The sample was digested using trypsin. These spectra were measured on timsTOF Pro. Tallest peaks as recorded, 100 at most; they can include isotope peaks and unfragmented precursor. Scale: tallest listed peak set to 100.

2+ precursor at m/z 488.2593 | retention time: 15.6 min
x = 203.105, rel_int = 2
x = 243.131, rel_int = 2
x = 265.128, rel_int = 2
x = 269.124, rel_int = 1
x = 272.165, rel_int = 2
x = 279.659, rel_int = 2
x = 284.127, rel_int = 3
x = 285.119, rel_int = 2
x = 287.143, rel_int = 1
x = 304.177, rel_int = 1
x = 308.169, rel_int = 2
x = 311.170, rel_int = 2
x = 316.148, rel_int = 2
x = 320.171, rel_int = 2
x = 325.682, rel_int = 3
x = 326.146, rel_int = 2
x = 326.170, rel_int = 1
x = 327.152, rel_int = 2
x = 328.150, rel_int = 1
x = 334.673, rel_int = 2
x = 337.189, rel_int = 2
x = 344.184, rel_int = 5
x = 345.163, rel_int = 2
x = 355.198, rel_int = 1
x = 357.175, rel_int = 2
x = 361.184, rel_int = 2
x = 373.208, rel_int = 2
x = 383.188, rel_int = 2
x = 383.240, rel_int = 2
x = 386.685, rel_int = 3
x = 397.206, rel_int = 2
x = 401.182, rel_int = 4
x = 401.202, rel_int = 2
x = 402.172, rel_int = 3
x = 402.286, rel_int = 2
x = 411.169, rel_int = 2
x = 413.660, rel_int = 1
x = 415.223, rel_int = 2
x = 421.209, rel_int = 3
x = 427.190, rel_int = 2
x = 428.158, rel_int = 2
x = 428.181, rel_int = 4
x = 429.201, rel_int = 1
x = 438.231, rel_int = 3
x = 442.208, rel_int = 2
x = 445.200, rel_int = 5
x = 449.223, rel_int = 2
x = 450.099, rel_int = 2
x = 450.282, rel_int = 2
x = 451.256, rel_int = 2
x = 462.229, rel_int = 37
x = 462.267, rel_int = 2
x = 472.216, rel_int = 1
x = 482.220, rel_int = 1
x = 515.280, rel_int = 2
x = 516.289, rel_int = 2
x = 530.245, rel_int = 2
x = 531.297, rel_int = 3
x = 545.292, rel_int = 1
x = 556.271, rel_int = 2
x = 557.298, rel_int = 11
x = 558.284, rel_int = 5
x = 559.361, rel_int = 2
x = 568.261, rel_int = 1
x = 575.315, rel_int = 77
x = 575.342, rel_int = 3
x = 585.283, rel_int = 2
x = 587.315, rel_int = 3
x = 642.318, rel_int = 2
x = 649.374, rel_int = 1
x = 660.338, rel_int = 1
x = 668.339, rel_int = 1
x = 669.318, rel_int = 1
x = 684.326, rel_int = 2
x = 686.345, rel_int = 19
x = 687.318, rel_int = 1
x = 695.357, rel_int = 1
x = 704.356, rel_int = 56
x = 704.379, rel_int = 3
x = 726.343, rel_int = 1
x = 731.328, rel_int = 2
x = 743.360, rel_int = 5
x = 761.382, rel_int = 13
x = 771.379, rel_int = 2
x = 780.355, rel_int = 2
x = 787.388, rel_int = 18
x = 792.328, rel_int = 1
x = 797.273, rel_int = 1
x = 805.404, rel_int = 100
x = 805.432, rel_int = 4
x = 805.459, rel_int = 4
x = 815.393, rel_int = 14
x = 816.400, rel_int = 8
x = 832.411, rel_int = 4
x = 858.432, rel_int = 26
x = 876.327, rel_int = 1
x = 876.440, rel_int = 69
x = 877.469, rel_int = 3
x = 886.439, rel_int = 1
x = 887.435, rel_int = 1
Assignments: y3 +GER = 361.184 | y4 +T = 462.229 | y5 +L = 575.315 | y6 +E = 704.356 | y7 +T = 805.404 | y8 +A = 876.440 | b4 = 401.202 | y4-17 = 445.200 | y5-18 = 557.298 | y5-17 = 558.284 | y6-18 = 686.345 | y7-18 = 787.388 | y8-18 = 858.432 | b4-18 = 383.188 | a4 = 373.208
Assignment: VATELTGER - firm
Molecular formula: C40H70N12O16; Error: +0.8 ppm; Intensity explained: 68%; Bonds covered: 6 of 8; From protein: Pentraxin family member (LOC116063851, A0A8C9XZL1); Residues: 55-63; Observed mass: 974.504 Da